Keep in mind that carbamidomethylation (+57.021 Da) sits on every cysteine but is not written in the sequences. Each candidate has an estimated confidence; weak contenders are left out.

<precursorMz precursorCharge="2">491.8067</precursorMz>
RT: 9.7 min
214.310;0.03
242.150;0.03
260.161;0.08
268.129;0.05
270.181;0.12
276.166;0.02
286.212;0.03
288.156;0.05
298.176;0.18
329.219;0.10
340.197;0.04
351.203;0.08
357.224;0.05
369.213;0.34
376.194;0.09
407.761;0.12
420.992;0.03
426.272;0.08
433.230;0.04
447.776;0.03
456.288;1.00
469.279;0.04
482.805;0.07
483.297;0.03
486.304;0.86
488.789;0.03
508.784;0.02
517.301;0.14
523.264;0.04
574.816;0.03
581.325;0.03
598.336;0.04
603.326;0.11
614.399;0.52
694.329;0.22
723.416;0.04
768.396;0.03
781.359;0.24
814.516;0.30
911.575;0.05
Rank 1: APK[Lactyl]KPLTR
How sure: 75%
Close rivals: anything else, probability 25%
Fragment ions: {"internal PK[Lactyl]-CO": 270.181, "y2": 276.166, "internal PK[Lactyl]": 298.176, "internal K[Lactyl]K": 329.219, "b3-H2O": 351.203, "b3": 369.213, "y6 2+": 407.761, "internal PK[Lactyl]K": 426.272, "y7-NH3 2+": 447.776, "y7 2+": 456.288, "y4-NH3": 469.279, "parent-H2O 2+": 482.805, "parent-NH3 2+": 483.297, "y4": 486.304, "y5": 614.399, "y6": 814.516, "y7": 911.575}

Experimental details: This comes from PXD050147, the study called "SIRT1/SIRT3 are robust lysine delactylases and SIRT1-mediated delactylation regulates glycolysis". Species sampled: Homo sapiens. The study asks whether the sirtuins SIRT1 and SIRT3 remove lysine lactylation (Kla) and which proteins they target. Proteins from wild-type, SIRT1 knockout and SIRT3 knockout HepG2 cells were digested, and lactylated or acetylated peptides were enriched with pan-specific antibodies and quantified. Experimental condition: strain: HepG2; material: cells; health: hepatoblastoma; genotype: SIRT1 knockout; extract: lysine lactylation peptide enrichment (pan anti-Kla). Proteins were digested with trypsin. Fragmentation by HCD; spectra measured on Q Exactive HF.